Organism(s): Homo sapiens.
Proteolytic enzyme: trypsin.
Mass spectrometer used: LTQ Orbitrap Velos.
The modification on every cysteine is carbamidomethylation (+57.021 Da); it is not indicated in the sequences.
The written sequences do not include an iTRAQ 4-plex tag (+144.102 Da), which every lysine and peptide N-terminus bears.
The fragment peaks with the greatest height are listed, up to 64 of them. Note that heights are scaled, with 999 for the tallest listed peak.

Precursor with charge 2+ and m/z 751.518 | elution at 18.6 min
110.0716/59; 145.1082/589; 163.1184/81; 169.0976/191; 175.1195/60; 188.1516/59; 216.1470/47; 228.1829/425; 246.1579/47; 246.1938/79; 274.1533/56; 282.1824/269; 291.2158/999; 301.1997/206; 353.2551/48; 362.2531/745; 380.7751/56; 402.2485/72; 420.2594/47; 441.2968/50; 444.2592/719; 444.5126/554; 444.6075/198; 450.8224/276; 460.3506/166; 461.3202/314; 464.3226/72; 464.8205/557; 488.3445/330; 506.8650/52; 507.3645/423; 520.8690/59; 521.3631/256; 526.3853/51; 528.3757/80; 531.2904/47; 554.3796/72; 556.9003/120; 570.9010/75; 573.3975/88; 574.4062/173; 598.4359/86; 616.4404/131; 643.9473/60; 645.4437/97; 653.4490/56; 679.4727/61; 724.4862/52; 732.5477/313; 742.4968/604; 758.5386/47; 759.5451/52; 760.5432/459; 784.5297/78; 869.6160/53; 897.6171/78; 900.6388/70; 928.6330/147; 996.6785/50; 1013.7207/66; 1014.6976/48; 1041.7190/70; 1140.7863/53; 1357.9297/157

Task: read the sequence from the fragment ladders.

The neutral mass is 1501.021 Da for the 2+ precursor at m/z 751.518.

y fragments, read from the C-terminus, starting with one water and one proton (19.018):
y1 291.2158: +272.1980 = K(+144.10)
y2 362.2531: +71.0373 = A
y3 461.3202: +99.0671 = V
y4 574.4062: +113.0860 = L/I
y5 645.4437: +71.0375 = A
y6 742.4968: +97.0531 = P
y7 1014.6976: +272.2008 = K(+144.10)
Gap from the last y ion to MH+: 487.33 = a gap, perhaps A + K(+144.10), after taking off the terminal +144.10

b series (read from the N-terminus; start 1.007, a proton):
b1 216.1470: +215.1397 = A with the terminal +144.10
b2 488.3445: +272.1975 = K(+144.10)
b3 760.5432: +272.1987 = K(+144.10)
b5 928.6330: +168.0898 = a gap, perhaps A + P
b6 1041.7190: +113.0860 = L/I
b7 1140.7863: +99.0673 = V
MH+ less water exceeds the last b ion by 343.23, corresponding to a gap, perhaps A + K(+144.10)

The match is AKKPALVAK (calculated mass 1501.020 Da). The masses do not tell L from I, so that choice is not read from the ladders.

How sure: 99%
Labelled peaks:
y1	291.22
y2	362.25
y6	742.50
whole tag	145.11
b5++	464.82
b3	760.54
b2	488.34
y3	461.32
a3	732.55
PAL internal	282.18
b6++	521.36
PA internal	169.10
y4	574.41
a2	460.35
b5	928.63
y5	645.44
b7++	570.90
KPAL internal	554.38
b6	1041.72
a5	900.64
a6	1013.72
y8++	643.95
a1	188.15
b7	1140.79
KPA internal	441.30
y7	1014.70
b1	216.15